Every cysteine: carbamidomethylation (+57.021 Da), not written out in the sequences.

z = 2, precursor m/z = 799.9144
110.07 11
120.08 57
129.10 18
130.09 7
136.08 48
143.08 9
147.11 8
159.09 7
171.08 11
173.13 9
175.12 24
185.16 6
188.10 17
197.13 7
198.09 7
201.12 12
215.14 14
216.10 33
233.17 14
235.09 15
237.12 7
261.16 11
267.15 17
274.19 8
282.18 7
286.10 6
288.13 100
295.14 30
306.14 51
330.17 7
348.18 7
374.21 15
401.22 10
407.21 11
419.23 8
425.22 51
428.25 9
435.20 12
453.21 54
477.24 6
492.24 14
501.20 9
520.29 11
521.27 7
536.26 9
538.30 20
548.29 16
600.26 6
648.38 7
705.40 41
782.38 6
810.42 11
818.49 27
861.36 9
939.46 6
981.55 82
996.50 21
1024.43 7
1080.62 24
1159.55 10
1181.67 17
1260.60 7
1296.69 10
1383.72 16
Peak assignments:
175.12  y1 +R
274.19  y2 +V
648.38  y5 +NFI
705.40  y6 +G
818.49  y7 +L
981.55  y8 +Y
1080.62  y9 +V
1181.67  y10 +T
1296.69  y11 +D
1383.72  y12 +S
216.10  b2 +NT
198.09  b2-H2O
286.10  b3-NH3
501.20  b5-H2O
600.26  b6-H2O
188.10  a2
120.08  Imm-F
136.08  Imm-Y
First choice: NTSDTVYLGNFIVR (0.99)
Calculated monoisotopic mass: 1597.8100 Da; Precursor mass error: +2.6 ppm; Explained intensity: 38%; Bond coverage: 10 of 13; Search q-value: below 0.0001; Measured neutral mass: 1597.814 Da; Order taken from the database: N1-T2, N10-I12

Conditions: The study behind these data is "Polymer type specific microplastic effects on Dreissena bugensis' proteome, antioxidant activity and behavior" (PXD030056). Derived from Dreissena rostriformis bugensis. Recorded for this sample: material: digestive gland. Protein cleavage by trypsin. MS used: Q Exactive HF-X.